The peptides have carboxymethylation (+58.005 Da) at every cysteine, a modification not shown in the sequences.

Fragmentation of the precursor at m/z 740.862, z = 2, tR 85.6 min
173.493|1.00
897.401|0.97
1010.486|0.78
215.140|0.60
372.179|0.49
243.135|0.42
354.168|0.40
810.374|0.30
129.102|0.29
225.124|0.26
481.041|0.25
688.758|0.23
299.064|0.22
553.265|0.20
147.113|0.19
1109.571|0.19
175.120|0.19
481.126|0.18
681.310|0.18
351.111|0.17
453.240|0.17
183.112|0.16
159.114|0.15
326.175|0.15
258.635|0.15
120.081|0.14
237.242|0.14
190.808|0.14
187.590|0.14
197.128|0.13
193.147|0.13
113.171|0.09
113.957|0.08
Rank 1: ELEVLSEQYS(fo)QK
Confidence: good, 85%
Next best: none close
Mods: formylation on S10 | Share of listed intensity explained: 55% | Protein's organism: Homo sapiens | Observed mass: 1479.709 Da | Order not fixed by the main ion series: E1-L2, E7-Q8, Y9-Q11
Assigned peaks:
897.401: y7
1010.486: y8
215.140: a2
372.179: b3
243.135: b2
354.168: b3-18
810.374: y6
129.102: y1-18
225.124: b2-18
553.265: y4
147.113: y1
453.240: b4-18

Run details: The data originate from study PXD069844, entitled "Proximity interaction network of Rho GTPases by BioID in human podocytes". Sample source (organism): Homo sapiens. Proteins were proteolysed with trypsin. What were the spectra measured on? Orbitrap Fusion.